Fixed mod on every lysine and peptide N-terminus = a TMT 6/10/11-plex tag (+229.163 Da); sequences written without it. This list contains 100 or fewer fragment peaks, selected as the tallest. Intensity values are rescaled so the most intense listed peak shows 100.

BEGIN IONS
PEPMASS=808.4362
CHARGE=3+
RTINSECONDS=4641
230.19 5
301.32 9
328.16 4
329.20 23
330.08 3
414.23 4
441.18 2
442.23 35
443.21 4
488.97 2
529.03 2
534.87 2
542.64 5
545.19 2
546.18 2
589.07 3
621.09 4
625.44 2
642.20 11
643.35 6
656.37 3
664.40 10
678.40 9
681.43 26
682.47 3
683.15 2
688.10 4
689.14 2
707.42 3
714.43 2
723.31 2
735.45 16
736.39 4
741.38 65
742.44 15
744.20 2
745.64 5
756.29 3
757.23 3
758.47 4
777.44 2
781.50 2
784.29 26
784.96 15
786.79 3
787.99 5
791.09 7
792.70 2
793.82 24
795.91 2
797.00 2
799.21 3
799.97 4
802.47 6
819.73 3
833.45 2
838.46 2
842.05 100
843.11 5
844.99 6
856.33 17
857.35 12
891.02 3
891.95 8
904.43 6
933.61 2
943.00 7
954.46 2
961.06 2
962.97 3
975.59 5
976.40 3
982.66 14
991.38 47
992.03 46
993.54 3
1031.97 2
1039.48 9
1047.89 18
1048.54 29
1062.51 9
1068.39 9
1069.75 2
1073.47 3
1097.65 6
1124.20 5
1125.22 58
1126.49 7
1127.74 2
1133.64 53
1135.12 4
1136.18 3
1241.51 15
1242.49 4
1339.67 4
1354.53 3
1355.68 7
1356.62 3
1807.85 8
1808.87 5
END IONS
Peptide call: VLPPVPTEGLTPDDVPALADR plus a sodium ion in place of a proton (+21.982 Da), site not determined, 90%
Source protein: 1-acyl-sn-glycerol-3-phosphate acyltransferase alpha (AGPAT1, Q99943)
Organism: Homo sapiens
Measured neutral mass: 2422.287 Da
Assigned peaks: [(329.20, "b1"), (414.23, "a2"), (442.23, "b2"), (443.21, "b2 isotope"), (534.87, "y10++"), (545.19, "y5"), (642.20, "y6 or y12++"), (678.40, "b11++"), (707.42, "a5"), (723.31, "y7-H2O"), (735.45, "b5"), (736.39, "b5 isotope"), (741.38, "y7"), (742.44, "y7 isotope"), (784.29, "b13++"), (842.05, "b14++"), (844.99, "y16++"), (856.33, "y8"), (857.35, "y8 isotope"), (933.61, "b7"), (943.00, "y18++"), (954.46, "y9-NH3"), (975.59, "b17++"), (982.66, "y19-H2O++"), (991.38, "y19++"), (1031.97, "b18++"), (1039.48, "y20-NH3++ or y20-H2O++"), (1047.89, "y20++"), (1068.39, "y10"), (1125.22, "b20++"), (1339.67, "y13"), (1355.68, "b11"), (1356.62, "b11 isotope")]

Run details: The material is from Homo sapiens. Cleaved with trypsin. Instrument used: LTQ Orbitrap. Fragmentation used: CID. Fragments were measured at unit resolution, so match them within 0.5 m/z.